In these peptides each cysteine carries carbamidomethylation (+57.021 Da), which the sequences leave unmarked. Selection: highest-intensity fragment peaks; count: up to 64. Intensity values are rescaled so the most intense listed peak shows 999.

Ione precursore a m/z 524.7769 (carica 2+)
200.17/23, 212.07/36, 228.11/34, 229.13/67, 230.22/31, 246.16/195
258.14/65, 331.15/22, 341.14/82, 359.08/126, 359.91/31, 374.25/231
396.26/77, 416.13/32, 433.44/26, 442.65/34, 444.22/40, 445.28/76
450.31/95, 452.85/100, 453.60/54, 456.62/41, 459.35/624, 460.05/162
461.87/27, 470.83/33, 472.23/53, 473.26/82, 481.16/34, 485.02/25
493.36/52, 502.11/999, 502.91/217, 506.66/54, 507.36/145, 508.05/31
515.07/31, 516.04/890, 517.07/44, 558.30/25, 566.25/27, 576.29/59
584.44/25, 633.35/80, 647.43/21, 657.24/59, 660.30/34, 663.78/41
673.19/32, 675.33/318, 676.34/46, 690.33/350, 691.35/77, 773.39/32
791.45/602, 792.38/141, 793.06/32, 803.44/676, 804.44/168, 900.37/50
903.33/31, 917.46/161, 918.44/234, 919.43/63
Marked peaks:
m/z 246.16: y2
m/z 374.25: y3
m/z 473.26: y4
m/z 633.35: y5
m/z 690.33: y6
m/z 791.45: y7
m/z 396.26: y7^2
m/z 452.85: y8^2
m/z 258.14: b3
m/z 359.08: b4
m/z 416.13: b5
m/z 576.29: b6
m/z 675.33: b7
m/z 803.44: b8
m/z 917.46: b9
m/z 459.35: b9^2
m/z 228.11: y2-H2O
m/z 229.13: y2-NH3
m/z 773.39: y7-H2O
m/z 341.14: b4-H2O
m/z 558.30: b6-H2O
m/z 657.24: b7-H2O
m/z 900.37: b9-NH3
m/z 331.15: a4
m/z 516.04: prec-H2O^2
m/z 359.91: b4+i
m/z 676.34: b7+i
m/z 691.35: y6+i
m/z 792.38: y7+i
m/z 804.44: b8+i
Best match: SGITGCVKNL
P(correct): 99%
Theoretical neutral mass: 1047.5383 Da
Matched intensity: 65%
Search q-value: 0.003
Organism: Homo sapiens
Observed mass: 1047.539 Da
Specificity: one end was not made by the enzyme
Order not shown by the fragments: S1-G2

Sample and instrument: Sample organism: Homo sapiens. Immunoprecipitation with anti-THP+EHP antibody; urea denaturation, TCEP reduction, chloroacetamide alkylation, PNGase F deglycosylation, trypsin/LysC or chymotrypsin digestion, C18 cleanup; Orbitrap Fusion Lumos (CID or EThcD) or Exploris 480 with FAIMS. Conditions of this sample: method: Orbitrap Fusion Lumos, chymotrypsin digest, CID. Proteins were proteolysed with chymotrypsin. The peptide ions were fragmented by CID. Expect fragment mass errors of up to 0.5 m/z.